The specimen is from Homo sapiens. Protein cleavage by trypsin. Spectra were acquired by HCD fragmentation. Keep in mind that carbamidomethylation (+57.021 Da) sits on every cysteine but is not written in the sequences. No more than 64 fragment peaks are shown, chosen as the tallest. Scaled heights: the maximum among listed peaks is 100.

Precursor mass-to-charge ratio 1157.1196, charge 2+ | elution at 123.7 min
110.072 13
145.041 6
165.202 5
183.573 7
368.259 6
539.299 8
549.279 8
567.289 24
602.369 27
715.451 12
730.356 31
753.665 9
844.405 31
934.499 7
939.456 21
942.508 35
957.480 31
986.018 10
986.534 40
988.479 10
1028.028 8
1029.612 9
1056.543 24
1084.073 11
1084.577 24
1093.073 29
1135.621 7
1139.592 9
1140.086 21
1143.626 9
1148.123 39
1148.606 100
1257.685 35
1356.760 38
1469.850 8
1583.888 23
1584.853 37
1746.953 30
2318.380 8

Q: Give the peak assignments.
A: 602.37 -> y5, 715.45 -> y6 +L, 1029.61 -> y9 +SNI, 1143.63 -> y10 +N, 1257.69 -> y11 +N, 1356.76 -> y12 +V, 1469.85 -> y13 +I, 1583.89 -> y14 +N, 1746.95 -> y15 +Y, 942.51 -> y16 2+ +H, 986.02 -> y17 2+ +S, 1093.07 -> y19 2+ +TL, 567.29 -> b6, 730.36 -> b7 +Y, 844.41 -> b8 +N, 957.48 -> b9 +I, 1056.54 -> b10 +V, 1084.07 -> b20 2+, 1084.58 -> y19-NH3 2+, 549.28 -> b6-H2O, 939.46 -> b9-H2O, 1148.12 -> precursor-H2O 2+, 1148.61 -> precursor-NH3 2+, 110.07 -> imm H

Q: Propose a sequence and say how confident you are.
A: GATLSHYNIVNNSNILGERLK, secure

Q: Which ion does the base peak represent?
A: Identity of m/z 1148.606: precursor-NH3 2+ - the whole peptide after loss of ammonia.